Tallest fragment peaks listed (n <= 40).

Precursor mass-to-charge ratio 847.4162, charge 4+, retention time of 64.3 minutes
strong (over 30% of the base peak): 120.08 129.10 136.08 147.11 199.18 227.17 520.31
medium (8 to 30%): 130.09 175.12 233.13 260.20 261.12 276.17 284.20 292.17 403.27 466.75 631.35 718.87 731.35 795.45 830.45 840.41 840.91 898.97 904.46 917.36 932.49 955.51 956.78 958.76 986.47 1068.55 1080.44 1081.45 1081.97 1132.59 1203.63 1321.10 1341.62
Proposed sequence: LIGFFKSEDSEYYKAFEEAAEHFQPYIK
Confidence in the match: 0.90
Formula: C161H224N34O47; Bonds covered: 12 of 27; Source protein: Calsequestrin-2 (CASQ2, O14958); Residues: 167-194
Interpreted peaks: 120.08: immonium F | 129.10: y(1)-H2O | 130.09: y(1)-NH3 | 136.08: immonium Y | 147.11: y(1) | 199.18: a(2) | 227.17: b(2) | 233.13: PY-CO internal | 260.20: y(2) | 261.12: PY internal | 276.17: FK internal | 284.20: b(3) | 292.17: YK internal | 466.75: y(7)++ | 520.31: y(4) | 631.35: y(5)-NH3 | 731.35: y(12)++ | 795.45: y(6) | 840.41: y(14)++ | 840.91: y(14)++ iso1 | 904.46: y(15)++ | 932.49: y(7) | 1132.59: y(9) | 1203.63: y(10)

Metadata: Species: Homo sapiens. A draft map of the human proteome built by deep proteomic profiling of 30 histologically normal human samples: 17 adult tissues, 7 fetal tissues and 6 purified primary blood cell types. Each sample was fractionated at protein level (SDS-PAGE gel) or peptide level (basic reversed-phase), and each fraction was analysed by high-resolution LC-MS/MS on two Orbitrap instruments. Sample conditions: clinical group: histologically normal; time: fetal; material: heart; extract: basic reversed-phase peptide fractionation; method: basic reversed-phase fractionation, LTQ Orbitrap Elite; fraction: 16. The protease here was trypsin. Which fragmentation method? HCD.